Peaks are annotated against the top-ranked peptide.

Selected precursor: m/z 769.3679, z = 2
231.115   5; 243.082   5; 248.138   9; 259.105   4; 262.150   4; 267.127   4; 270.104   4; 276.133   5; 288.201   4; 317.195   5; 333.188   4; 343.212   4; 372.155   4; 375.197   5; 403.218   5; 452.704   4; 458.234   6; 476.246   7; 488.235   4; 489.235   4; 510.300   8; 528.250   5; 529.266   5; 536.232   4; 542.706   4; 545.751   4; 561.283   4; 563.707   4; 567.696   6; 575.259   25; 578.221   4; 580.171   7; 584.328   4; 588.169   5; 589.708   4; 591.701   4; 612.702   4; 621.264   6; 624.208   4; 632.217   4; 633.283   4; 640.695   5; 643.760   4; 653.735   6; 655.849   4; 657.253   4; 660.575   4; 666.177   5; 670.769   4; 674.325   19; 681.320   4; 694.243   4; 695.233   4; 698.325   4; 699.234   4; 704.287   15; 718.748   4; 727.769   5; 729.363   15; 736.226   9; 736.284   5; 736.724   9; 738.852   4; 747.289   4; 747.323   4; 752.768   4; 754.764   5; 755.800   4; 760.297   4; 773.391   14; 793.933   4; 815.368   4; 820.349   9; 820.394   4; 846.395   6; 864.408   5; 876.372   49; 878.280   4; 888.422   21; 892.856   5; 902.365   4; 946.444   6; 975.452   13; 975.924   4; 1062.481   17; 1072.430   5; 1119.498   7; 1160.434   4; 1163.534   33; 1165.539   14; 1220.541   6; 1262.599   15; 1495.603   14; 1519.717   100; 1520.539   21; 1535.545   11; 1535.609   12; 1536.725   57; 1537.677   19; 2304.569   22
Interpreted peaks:
* 575.259 = y_5
* 674.325 = y_6
* 773.391 = y_7
* 888.422 = y_8
* 975.452 = y_9
* 488.235 = y_9^2
* 1062.481 = y_10
* 1163.534 = y_11
* 1262.599 = y_12
* 276.133 = b_2
* 375.197 = b_3
* 476.246 = b_4
* 864.408 = b_8
* 259.105 = b_2-NH3
* 458.234 = b_4-H2O
* 633.283 = b_6-NH3
* 747.323 = b_7-H2O
* 846.395 = b_8-H2O
* 946.444 = b_9-NH3
* 248.138 = a_2
Ranked matches:
1. QFVTSSDVVC(cam)GNPK - secure
Chemical formula: C65H104N18O23S
Theoretical neutral mass: 1536.7242 Da
Neutral mass: 1536.721 Da
Order taken from the database: Q1-F2, C10-K14

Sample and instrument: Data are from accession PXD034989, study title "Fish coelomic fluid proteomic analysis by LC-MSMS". Digested with trypsin. Data were collected on timsTOF Pro.